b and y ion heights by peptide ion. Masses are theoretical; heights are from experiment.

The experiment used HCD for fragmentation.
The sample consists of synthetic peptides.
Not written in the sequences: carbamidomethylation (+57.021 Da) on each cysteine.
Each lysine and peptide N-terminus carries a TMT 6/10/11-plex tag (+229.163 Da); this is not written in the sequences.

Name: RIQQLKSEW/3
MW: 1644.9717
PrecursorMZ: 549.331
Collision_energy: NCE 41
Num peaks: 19
193.639 531 b1 2+
205.097 780 y1
250.181 78 b2 2+
314.211 375 b3 2+
334.140 31 y2
378.240 640 b4 2+
386.271 999 b1
434.782 328 b5 2+
499.355 921 b2
613.411 187 b6 2+
627.414 609 b3
656.927 62 b7 2+
755.473 453 b4
778.430 640 y4
868.557 718 b5
891.514 265 y5
1019.572 125 y6
1147.631 125 y7
1260.715 94 y8

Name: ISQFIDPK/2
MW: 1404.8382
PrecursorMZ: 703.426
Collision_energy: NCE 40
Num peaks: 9
343.254 200 b1
376.276 170 y1
430.286 150 b2
473.328 999 y2
558.345 220 b3
588.355 30 y3
705.413 140 b4
818.497 40 b5
933.524 170 b6

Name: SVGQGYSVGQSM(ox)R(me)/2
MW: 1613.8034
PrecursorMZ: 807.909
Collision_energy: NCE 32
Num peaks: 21
189.135 639 y1
317.202 969 b1
416.271 999 b2
423.202 60 y3
473.292 420 b3
601.351 629 b4
608.282 230 y5
658.372 360 b5
707.350 70 y6
794.383 210 y7
821.435 559 b6
908.468 490 b7
1007.536 599 b8
1014.467 190 y9
1064.557 240 b9
1142.526 50 y10
1192.616 300 b10
1199.547 260 y11
1279.648 180 b11
1298.616 150 y12
1426.683 90 b12

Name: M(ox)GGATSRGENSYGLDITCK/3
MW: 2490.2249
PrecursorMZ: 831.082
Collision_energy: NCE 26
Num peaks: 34
268.657 21 y2 2+
319.181 32 y3 2+
376.276 446 y1
377.206 85 b1
434.227 21 b2
453.737 42 b7 2+
482.248 21 b8 2+
536.306 478 y2
546.769 32 b9 2+
562.286 42 b4
603.790 32 b10 2+
637.354 744 y3
647.306 32 b11 2+
663.333 64 b5
728.838 32 b12 2+
750.438 999 y4
757.349 53 b13 2+
813.891 32 b14 2+
865.465 414 y5
871.404 436 b15 2+
906.466 64 b7
914.957 159 y14 2+
927.946 42 b16 2+
965.481 42 y15 2+
978.549 117 y6
1000.999 53 y16 2+
1029.510 159 y17 2+
1035.571 393 y7
1058.021 617 y18 2+
1092.531 32 b9
1198.634 149 y8
1285.666 96 y9
1399.709 85 y10
1585.773 64 y12

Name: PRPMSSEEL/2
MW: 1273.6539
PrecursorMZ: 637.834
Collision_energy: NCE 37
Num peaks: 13
132.102 210 y1
261.145 50 y2
356.212 70 b4 2+
399.728 90 b5 2+
443.244 140 b6 2+
507.766 739 b7 2+
572.287 999 b8 2+
711.417 40 b4
792.344 30 y7
798.449 40 b5
885.481 60 b6
1014.524 150 b7
1143.567 80 b8

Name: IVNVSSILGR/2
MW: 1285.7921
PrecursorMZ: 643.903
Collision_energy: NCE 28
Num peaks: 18
175.119 320 y1
232.140 80 y2
343.254 999 b1
345.224 90 y3
442.323 350 b2
458.309 40 y4
545.341 50 y5
556.366 160 b3
632.373 170 y6
655.434 210 b4
731.441 90 y7
742.466 60 b5
829.498 160 b6
845.484 260 y8
942.582 190 b7
944.552 599 y9
1055.666 120 b8
1112.688 140 b9

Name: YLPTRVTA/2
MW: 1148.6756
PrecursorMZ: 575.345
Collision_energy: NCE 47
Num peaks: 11
191.103 140 y2
393.234 819 b1
430.763 120 b5 2+
446.272 40 y4
506.318 999 b2
530.821 20 b7 2+
547.320 20 y5
603.370 30 b3
644.373 200 y6
704.418 120 b4
757.457 90 y7

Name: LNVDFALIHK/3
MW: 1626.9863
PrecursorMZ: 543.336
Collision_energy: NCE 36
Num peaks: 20
257.171 769 y2 2+
313.713 120 y3 2+
343.254 60 b1
370.255 40 y4 2+
376.276 629 y1
405.774 20 y5 2+
457.297 110 b2
479.308 30 y6 2+
513.335 999 y2
556.366 110 b3
626.419 300 y3
671.393 719 b4
739.503 100 y4
810.540 40 y5
818.461 400 b5
889.498 699 b6
957.608 10 y6
1002.582 320 b7
1072.635 10 y7
1115.666 60 b8

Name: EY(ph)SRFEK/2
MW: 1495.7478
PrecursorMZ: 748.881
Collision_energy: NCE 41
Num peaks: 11
359.213 759 b1
376.276 999 y1
505.318 350 y2
561.247 180 b6 2+
569.778 340 y6 2+
602.242 180 b2
652.387 519 y3
689.274 80 b3
845.376 140 b4
895.520 70 y5
1121.487 200 b6

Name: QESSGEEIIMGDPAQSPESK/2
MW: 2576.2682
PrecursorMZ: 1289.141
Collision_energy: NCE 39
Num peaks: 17
358.229 330 b1
376.276 370 y1
463.308 549 y2
487.271 370 b2
574.303 160 b3
592.350 70 y3
661.335 150 b4
689.403 999 y4
718.357 120 b5
776.435 470 y5
847.399 320 b6
904.494 130 y6
976.442 769 b7
1072.584 899 y8
1089.526 509 b8
1202.610 190 b9
1505.699 180 b12

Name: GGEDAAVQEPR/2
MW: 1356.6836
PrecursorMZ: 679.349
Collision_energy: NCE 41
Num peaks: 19
175.119 240 y1
272.172 999 y2
287.192 50 b1
344.213 40 b2
401.214 30 y3
473.256 80 b3
529.273 40 y4
588.283 490 b4
628.341 30 y5
659.320 320 b5
699.378 40 y6
730.357 649 b6
770.416 360 y7
829.425 280 b7
885.442 70 y8
957.484 150 b8
1014.485 10 y9
1071.506 30 y10
1086.526 90 b9